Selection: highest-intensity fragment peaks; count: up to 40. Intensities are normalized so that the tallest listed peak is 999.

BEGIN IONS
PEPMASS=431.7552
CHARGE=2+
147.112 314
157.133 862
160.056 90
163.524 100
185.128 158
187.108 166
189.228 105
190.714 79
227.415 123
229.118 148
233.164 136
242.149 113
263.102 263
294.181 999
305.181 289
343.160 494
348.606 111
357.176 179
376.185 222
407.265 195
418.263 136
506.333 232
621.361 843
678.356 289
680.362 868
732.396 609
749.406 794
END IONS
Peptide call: LQDVIFK (99%)
Molecular formula: C41H67N9O11; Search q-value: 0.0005; Source protein: Endoplasmic reticulum-Golgi intermediate compartment protein 2 (ERGIC2, Q96RQ1); Protein positions: 140-146; Termini: one end was not made by the enzyme
Assigned peaks: y1 (147.112) | b2 (242.149) | y2 (294.181) | QDV internal (343.160) | b3 (357.176) | y3 (407.265) | y4 (506.333) | y5 (621.361) | y6-NH3 (732.396)

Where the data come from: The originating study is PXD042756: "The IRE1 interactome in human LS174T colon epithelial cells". The biological material was derived from Homo sapiens. Sample details: strain: LS174T; material: colon epithelial cell line. The protease used was trypsin. MS instrument: Q Exactive. The software merged each recognised isotope cluster into one peak at charge 1.